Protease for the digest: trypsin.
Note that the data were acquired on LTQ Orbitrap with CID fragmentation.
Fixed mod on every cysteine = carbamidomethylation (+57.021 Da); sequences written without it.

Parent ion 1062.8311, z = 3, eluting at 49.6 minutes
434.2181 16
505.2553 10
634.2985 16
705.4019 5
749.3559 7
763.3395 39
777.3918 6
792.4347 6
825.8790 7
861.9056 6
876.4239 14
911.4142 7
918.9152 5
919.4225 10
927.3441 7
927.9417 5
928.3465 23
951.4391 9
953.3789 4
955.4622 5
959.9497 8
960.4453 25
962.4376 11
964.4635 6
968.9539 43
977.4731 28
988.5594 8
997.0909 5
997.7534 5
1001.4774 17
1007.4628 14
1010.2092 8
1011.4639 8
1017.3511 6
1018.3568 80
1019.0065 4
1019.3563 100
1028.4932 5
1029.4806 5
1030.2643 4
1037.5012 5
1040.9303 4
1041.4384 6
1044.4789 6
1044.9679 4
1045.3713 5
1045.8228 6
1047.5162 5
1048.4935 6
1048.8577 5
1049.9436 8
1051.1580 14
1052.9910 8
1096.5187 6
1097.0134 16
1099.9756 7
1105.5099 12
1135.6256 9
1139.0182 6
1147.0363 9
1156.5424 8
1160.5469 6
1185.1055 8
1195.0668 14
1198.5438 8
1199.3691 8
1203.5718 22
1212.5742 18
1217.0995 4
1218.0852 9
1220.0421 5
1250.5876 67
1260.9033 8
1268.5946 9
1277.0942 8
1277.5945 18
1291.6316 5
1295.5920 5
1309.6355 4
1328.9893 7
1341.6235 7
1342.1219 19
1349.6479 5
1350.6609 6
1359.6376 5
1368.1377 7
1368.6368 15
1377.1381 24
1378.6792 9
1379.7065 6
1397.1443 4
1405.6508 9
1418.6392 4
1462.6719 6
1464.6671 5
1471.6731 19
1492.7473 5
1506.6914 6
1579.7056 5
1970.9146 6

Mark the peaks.
  434.2181 y4
  505.2553 y5
  634.2985 y6
  763.3395 y7
  876.4239 y8
  977.4731 y9
  1250.5876 y11
  1349.6479 y12
  1464.6671 y13
  1579.7056 y14
  1099.9756 y20++
  705.4019 b7
  792.4347 b8
  988.5594 b10
  1135.6256 b11
  1492.7473 b15
  861.9056 b17++
  919.4225 b18++
  968.9539 b19++
  1105.5099 b21++
  1212.5742 b23++
  1277.0942 b24++
  1341.6235 b25++
  1377.1381 b26++
  1405.6508 b27++
  1506.6914 b29++
  960.4453 y9-NH3
  1471.6731 y28-NH3++
  959.9497 b19-H2O++
  1052.9910 b20-H2O++
  1147.0363 b22-H2O++
  1203.5718 b23-H2O++
  1268.5946 b24-NH3++
  1368.1377 b26-H2O++
  1368.6368 b26-NH3++
  1397.1443 b27-NH3++
  1462.6719 b28-NH3++
  1277.5945 b24++ iso1
  1342.1219 b25++ iso1
  1350.6609 y12 iso1

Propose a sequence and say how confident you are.
NLGIHVASPVFDGANDDDVWSTIEEAGMAR
Confidence in the match: 0.99

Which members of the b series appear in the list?
b7, b8, b10, b11, b15, b17, b18, b19, b21, b23, b24, b25, b26, b27 and b29.

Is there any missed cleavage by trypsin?
None present.